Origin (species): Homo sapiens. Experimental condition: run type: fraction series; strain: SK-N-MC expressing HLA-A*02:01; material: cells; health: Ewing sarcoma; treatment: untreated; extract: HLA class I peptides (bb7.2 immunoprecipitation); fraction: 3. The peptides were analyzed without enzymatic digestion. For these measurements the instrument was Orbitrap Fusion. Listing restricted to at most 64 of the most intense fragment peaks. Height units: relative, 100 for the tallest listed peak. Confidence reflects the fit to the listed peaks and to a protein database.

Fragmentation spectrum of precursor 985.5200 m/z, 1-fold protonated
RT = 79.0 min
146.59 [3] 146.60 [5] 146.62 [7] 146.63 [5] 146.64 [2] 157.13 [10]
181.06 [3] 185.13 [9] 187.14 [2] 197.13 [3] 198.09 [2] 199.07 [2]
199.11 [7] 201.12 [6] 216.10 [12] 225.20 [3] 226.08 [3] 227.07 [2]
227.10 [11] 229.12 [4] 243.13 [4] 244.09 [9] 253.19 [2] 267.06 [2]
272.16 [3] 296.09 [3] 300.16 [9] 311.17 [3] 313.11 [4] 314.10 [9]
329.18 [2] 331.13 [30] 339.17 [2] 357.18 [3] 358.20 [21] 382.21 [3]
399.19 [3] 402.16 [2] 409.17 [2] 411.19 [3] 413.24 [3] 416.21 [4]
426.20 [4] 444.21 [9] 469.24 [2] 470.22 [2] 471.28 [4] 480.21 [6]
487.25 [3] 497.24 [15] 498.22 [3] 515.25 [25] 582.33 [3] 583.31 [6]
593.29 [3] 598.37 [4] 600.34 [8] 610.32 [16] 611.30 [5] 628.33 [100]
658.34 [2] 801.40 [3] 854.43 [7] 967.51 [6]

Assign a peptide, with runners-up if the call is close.
ALSQDIPEI [almost certain, 99%]

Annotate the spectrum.
b6	628.33
SQD internal	331.13
b5	515.25
y3	358.20
b6-H2O	610.32
b5-H2O	497.24
SQ internal	216.10
PE internal	227.10
a2	157.13
LSQD internal	444.21
QD internal	244.09
b2	185.13
a6	600.34
b8	854.43
PE-CO internal	199.11
prec-H2O	967.51
LS internal	201.12
b6-NH3	611.30
SQD-H2O internal	313.11
y2-H2O	243.13
y4	471.28
DI internal	229.12
a5	487.25
LSQ-H2O internal	311.17
b4-H2O	382.21
b5-NH3	498.22
y7	801.40
b3	272.16
QDI internal	357.18
SQ-H2O internal	198.09
LSQ internal	329.18

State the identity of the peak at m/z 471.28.
Assignment for m/z 471.28: y4, i.e. the last 4 residues (IPEI), charge 1+.

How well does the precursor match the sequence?
The calculated m/z is 985.5201, so the error is -0.1 ppm.